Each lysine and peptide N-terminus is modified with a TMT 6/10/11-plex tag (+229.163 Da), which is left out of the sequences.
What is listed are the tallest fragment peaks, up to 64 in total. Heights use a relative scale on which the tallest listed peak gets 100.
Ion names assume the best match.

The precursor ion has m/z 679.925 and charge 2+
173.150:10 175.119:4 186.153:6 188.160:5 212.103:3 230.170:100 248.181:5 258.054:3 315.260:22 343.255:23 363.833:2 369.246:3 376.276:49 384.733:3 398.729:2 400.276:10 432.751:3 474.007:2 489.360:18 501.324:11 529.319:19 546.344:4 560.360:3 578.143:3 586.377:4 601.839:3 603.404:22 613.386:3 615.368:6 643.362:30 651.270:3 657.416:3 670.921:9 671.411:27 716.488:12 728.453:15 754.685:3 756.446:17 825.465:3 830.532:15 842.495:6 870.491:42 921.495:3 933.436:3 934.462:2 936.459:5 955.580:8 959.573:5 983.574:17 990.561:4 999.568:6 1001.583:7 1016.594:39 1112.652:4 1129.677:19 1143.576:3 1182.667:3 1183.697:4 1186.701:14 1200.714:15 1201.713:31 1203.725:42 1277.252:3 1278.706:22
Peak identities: y1 at 376.276, y2 at 489.360, y3 at 603.404, y4 at 716.488, y5 at 830.532, y6 at 959.573, y7 at 1016.594, b1 at 343.255, b2 at 400.276, b3 at 529.319, b4 at 643.362, b5 at 756.446, b6 at 870.491, b7 at 983.574, y3-NH3 at 586.377, y7-NH3 at 999.568, a1 at 315.260, a3 at 501.324, a4 at 615.368, a5 at 728.453, a6 at 842.495, a7 at 955.580, parent-H2O²⁺ at 670.921, parent-NH3²⁺ at 671.411, whole tag at 230.170
Rank 1: LGENLNIK
P(correct): 0.99
Modified residues: only the fixed ones | Formula: C55[13C]8H109N13[15N]2O17 | Cleavages seen: 7 of 7 | Protein: Isocitrate dehydrogenase [NADP] (A0A8C0S1K7) | Taxon: Canis lupus | Order taken from the database: none

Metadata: The biological material was derived from Canis lupus familiaris. Time-resolved APEX2 proximity proteomics of ZO-1 in MDCK-II cells after a calcium switch, to follow how tight junction composition changes during belt assembly. Samples are compared with the calcium-depleted state (time zero) using TMT10plex labelling. Conditions of this sample: strain: MDCK-II. Cleavage enzyme: trypsin. What were the spectra measured on? Orbitrap Fusion Lumos.